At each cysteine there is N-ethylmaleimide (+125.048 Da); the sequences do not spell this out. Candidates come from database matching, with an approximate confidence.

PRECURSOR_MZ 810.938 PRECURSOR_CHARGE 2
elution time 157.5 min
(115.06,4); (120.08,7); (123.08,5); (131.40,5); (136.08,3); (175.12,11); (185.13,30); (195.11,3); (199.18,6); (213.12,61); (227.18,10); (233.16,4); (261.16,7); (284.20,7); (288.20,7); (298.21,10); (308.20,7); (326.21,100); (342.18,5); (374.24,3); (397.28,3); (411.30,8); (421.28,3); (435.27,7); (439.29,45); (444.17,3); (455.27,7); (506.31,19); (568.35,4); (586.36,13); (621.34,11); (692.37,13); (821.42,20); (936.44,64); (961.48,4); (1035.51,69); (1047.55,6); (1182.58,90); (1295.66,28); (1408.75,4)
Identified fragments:
* 175.12 = y1
* 288.20 = y2
* 435.27 = y3
* 506.31 = y4
* 621.34 = y5
* 692.37 = y6
* 821.42 = y7
* 936.44 = y8
* 1035.51 = y9
* 1182.58 = y10
* 1295.66 = y11
* 1408.75 = y12
* 213.12 = b2
* 326.21 = b3
* 439.29 = b4
* 586.36 = b5
* 195.11 = b2-H2O
* 308.20 = b3-H2O
* 421.28 = b4-H2O
* 568.35 = b5-H2O
* 185.13 = a2
* 298.21 = a3
* 411.30 = a4
* 199.18 = int. LL-CO
* 227.18 = int. LL
* 233.16 = int. LF-CO
* 261.16 = int. LF
* 374.24 = int. LLF
* 120.08 = immonium F
Potential peptides:
* [+42.0106]-GLLLFVDEADAFLR, favoured, 75%
* something unlisted, outside chance, 25%

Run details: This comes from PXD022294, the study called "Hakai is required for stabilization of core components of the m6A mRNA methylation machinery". Material from Drosophila melanogaster was analysed. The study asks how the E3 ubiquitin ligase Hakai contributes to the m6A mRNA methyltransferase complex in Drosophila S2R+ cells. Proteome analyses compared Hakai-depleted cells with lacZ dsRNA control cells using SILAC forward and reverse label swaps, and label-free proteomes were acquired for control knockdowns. Experimental condition: strain: S2R+; material: cells; silac mix: Hakai knockdown (heavy) vs lacZ control knockdown (light), forward. The proteins underwent trypsin digestion. Peptides were fragmented with HCD and the spectra were recorded on Q Exactive Plus.